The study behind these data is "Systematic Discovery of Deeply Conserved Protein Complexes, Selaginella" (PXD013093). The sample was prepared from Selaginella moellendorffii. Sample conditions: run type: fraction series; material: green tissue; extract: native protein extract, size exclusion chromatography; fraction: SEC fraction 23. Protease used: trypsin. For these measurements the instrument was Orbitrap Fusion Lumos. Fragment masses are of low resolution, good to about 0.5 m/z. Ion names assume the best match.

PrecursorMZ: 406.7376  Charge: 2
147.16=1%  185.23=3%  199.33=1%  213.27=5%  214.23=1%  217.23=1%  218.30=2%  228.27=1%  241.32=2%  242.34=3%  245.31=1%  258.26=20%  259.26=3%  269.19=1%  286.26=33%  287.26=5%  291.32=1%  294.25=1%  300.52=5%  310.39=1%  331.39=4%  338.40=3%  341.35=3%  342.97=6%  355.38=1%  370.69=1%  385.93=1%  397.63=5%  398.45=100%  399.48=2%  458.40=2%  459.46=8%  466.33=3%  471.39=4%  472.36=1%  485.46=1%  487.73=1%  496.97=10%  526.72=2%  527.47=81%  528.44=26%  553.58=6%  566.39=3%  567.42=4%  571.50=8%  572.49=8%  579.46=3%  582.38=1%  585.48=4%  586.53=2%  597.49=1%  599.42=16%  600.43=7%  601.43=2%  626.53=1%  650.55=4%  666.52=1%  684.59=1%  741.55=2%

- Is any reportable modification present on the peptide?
  No reportable modification.

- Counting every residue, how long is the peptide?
  It has 7 residues.

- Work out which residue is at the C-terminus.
  Lysine, K.

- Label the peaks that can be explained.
  y5	527.47
b2 +WV	286.26
b5 +PSP	567.42
a2	258.26
y5 isotope	528.44

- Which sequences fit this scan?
  WVPSPVK
Estimated confidence: highly likely
Runners-up: n/a

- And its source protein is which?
  NADP-dependent oxidoreductase domain-containing protein (SELMODRAFT_92083, D8RFK5), residues 119 to 125 (shared; other genes: 1).

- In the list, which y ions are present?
  y5.

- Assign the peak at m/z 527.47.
  At m/z 527.47 the ion is y5, which denotes the last 5 residues (PSPVK), charge 1+.